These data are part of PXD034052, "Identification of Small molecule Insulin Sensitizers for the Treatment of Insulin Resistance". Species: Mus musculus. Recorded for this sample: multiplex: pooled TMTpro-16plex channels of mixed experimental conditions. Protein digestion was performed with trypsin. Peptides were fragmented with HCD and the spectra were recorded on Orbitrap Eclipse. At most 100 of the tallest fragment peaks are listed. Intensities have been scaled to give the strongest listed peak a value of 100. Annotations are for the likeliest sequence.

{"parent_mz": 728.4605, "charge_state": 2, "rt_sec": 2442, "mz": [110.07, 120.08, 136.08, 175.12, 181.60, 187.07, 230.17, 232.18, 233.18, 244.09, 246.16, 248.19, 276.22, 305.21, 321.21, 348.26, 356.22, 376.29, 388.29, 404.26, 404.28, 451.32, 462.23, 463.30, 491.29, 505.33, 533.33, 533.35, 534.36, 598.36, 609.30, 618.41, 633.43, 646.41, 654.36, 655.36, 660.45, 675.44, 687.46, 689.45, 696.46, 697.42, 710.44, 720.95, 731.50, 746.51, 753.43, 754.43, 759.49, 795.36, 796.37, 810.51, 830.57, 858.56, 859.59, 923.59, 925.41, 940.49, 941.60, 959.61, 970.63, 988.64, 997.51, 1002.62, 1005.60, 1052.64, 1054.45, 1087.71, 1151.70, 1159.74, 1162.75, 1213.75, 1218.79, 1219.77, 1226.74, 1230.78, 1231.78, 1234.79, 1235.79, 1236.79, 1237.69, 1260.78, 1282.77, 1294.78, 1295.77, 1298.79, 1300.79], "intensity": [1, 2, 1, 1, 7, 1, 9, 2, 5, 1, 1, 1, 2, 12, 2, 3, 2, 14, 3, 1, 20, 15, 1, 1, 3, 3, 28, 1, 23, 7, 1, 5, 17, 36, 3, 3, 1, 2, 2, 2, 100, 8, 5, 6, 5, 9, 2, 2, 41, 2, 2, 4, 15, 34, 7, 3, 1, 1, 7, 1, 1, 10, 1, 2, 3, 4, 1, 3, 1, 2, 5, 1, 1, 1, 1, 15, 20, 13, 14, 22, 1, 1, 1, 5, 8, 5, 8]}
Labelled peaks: 451.32 is y1 +K[TMTpro], 598.36 is y2 +M[Oxidation], 697.42 is y3 +V, 810.51 is y4 +L, 923.59 is y5 +L, 1052.64 is y6 +E, 404.28 is b1 +[TMTpro]-V, 533.33 is b2 +E, 646.41 is b3 +L, 759.49 is b4 +L, 858.56 is b5 +V, 1005.60 is b6 +M[Oxidation], 534.36 is y2-CH4SO, 633.43 is y3-CH4SO, 746.51 is y4-CH4SO, 859.59 is y5-CH4SO, 988.64 is y6-CH4SO, 941.60 is b6-CH4SO, 376.29 is a1, 505.33 is a2, 618.41 is a3, 731.50 is a4, 830.57 is a5, 696.46 is precursor-CH4SO^2, 356.22 is ELL internal, 305.21 is cleaved tag
Putative peptide: [TMTpro]-VELLVM[Oxidation]K[TMTpro]
Probability: 99%
Precursor error: +2.5 ppm | Matched intensity: 66% | Cleavages seen: 6 of 6 | Organism: Mus musculus | Order not shown by the fragments: none